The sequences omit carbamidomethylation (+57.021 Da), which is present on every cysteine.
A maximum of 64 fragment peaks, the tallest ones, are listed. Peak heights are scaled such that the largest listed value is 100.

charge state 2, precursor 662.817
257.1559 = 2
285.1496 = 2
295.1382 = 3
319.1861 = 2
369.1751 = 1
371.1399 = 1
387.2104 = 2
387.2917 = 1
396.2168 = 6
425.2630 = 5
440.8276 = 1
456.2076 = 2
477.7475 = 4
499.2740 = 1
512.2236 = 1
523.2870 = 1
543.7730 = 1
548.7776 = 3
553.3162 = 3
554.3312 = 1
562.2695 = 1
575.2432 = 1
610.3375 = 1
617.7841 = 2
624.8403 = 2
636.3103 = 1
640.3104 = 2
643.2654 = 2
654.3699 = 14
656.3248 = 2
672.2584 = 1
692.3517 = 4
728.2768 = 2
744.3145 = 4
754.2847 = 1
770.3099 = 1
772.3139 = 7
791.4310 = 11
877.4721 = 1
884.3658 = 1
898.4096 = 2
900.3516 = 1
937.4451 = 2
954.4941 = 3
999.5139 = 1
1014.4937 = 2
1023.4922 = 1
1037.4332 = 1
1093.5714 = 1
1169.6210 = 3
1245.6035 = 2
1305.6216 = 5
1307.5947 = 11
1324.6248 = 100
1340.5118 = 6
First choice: [Gln->pyro-Glu]-QGAMYHTQHLR
ID confidence: near certain
Next best: -
PTMs: cyclisation to pyroglutamate on the N-terminus
Monoisotopic mass: 1323.6142 Da
Matched intensity: 67%
Protein: Tensin-1 (TNS1, Q9HBL0)
Identified fragments: 371.1399 b4, 387.2104 y6-H2O 2+, 396.2168 y6 2+, 425.2630 y3, 477.7475 y7 2+, 553.3162 y4, 654.3699 y5, 744.3145 a7, 754.2847 b7-H2O, 772.3139 b7, 791.4310 y6, 900.3516 b8, 954.4941 y7, 1037.4332 b9, 1324.6248 precursor

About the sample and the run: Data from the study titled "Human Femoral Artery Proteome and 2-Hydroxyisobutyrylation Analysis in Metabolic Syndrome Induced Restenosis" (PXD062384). The sample comes from Homo sapiens. The digest was prepared with trypsin. For these measurements the instrument was timsTOF Pro. These are deconvoluted peaks, so an ion of higher charge, the precursor included, can appear at its 1+ m/z.